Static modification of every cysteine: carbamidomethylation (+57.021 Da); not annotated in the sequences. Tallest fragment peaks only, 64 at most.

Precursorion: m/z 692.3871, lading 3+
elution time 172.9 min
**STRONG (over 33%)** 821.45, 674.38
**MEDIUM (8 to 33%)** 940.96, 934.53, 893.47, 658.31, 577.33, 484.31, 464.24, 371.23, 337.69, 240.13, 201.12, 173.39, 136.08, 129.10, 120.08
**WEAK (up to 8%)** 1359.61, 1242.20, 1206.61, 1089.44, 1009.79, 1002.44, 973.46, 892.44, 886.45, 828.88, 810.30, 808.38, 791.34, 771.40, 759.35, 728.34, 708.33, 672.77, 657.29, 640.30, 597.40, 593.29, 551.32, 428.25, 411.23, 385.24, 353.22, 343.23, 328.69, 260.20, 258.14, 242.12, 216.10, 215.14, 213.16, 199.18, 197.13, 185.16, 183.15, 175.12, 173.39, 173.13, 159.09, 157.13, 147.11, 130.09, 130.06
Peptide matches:
1. VSAIILGGGTGSQLFPLTSTR [0.99]
Mods: none
Bond coverage: 10 of 20
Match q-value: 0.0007
Measured neutral mass: 2074.139 Da
Identified fragments: 175.12: y1, 464.24: y4, 577.33: y5, 674.38: y6, 337.69: y6^2, 821.45: y7, 411.23: y7^2, 934.53: y8, 258.14: b3, 371.23: b4, 484.31: b5, 597.40: b6, 328.69: y6-18^2, 240.13: b3-18, 353.22: b4-18, 343.23: a4, 197.13: int(LT-18), 215.14: int(LT), 216.10: int(SQ), 385.24: int(SAII), 120.08: imm. F

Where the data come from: Conditions of this sample: organism: human gut microbiota; material: fecal microbes (stool). Cleaved with trypsin. For these measurements the instrument was Orbitrap Fusion and fragmentation was done by HCD.